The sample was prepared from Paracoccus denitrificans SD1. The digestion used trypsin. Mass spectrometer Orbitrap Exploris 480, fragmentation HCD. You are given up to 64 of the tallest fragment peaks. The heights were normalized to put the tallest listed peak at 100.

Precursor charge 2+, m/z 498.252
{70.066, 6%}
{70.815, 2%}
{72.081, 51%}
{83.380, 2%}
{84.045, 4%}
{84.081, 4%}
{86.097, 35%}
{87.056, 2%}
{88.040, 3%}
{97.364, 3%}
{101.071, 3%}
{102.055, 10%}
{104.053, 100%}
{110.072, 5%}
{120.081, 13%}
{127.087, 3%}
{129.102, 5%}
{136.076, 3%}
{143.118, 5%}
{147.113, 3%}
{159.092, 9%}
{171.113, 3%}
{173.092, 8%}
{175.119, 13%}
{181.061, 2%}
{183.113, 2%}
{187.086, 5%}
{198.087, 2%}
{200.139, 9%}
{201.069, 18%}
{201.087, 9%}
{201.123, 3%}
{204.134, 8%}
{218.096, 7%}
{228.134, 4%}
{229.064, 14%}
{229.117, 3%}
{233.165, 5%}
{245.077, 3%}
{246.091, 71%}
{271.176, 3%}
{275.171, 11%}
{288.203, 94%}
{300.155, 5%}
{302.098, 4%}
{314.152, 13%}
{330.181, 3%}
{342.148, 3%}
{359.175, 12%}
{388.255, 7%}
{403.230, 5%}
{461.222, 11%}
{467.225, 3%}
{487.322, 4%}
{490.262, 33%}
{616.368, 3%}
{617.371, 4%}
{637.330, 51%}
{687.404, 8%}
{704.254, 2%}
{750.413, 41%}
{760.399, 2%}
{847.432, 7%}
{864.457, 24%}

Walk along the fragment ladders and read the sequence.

The neutral mass of the precursor (m/z 498.252, 2+) is 994.489 Da.

Reading from the C-terminal end, the y series starts at water plus a proton (19.018):
y1 175.119: +156.101 = R
y2 288.203: +113.084 = L/I
y3 403.230: +115.027 = D
y4 490.262: +87.032 = S
y5 637.330: +147.068 = F
y6 750.413: +113.083 = L/I
y7 864.457: +114.044 = N
Remaining mass between the last y ion and MH+: 131.04 = M

b ions read from the N-terminal end; the starting point is a proton (1.007):
b2 246.091: +245.084 = maybe M + N; order not shown
b3 359.175: +113.084 = L/I

So the match is MNLFSDIR, and its mass works out to 994.491 Da. Caveat: nothing in these steps tells L from I.

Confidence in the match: 99%
Explained peaks:
m/z 86.097: Imm-L/I
m/z 87.056: Imm-N
m/z 88.040: Imm-D
m/z 104.053: Imm-M
m/z 120.081: Imm-F
m/z 175.119: y1
m/z 200.139: int. NL-CO
m/z 201.123: int. DI-CO
m/z 218.096: a2
m/z 228.134: int. NL
m/z 229.064: b2-NH3
m/z 229.117: int. DI
m/z 246.091: b2
m/z 271.176: y2-NH3
m/z 288.203: y2
m/z 342.148: b3-NH3
m/z 359.175: b3
m/z 403.230: y3
m/z 490.262: y4
m/z 637.330: y5
m/z 750.413: y6
m/z 847.432: y7-NH3
m/z 864.457: y7